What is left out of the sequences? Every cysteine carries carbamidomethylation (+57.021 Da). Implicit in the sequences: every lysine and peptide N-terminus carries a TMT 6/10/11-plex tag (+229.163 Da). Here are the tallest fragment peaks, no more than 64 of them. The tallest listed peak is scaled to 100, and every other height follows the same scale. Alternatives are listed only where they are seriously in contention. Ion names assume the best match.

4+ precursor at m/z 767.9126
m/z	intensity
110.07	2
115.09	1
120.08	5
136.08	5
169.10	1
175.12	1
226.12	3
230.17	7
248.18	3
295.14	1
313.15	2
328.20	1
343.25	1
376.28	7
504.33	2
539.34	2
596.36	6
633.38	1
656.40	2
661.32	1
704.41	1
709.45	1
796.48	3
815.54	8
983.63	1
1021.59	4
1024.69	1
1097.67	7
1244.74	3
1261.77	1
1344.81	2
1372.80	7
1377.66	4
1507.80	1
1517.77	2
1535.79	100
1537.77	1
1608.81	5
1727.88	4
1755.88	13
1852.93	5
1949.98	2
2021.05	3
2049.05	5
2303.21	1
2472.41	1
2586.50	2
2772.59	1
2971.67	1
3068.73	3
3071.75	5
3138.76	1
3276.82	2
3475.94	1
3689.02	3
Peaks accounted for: 120.08 [F immonium] | 136.08 [Y immonium] | 230.17 [whole tag] | 376.28 [y1] | 539.34 [y2] | 596.36 [y3] | 709.45 [y4] | 796.48 [y5] | 1021.59 [y7]
Likeliest peptide: CLQSGTLFRDEAFPPVPQSLGYK, 90%
Mods: only the fixed ones; Molecular formula: C134[13C]8H220N32[15N]2O39S; Theoretical neutral mass: 3067.6207 Da; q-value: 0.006; Protein: Calpain-1 catalytic subunit (CAPN1, P07384); Position in protein: 49-71; Residues the ladder does not order: C1-V16, P17-Q18

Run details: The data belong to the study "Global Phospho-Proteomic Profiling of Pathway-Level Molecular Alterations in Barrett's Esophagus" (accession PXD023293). Species sampled: Homo sapiens. Conditions of this sample: material: esophageal biopsy; multiplexed: Barrett's esophagus, paired adjacent normal and non-Barrett's control biopsies. Digestion of the proteins employed trypsin. These spectra were measured on Q Exactive HF-X. These are deconvoluted peaks, so an ion of higher charge, the precursor included, can appear at its 1+ m/z.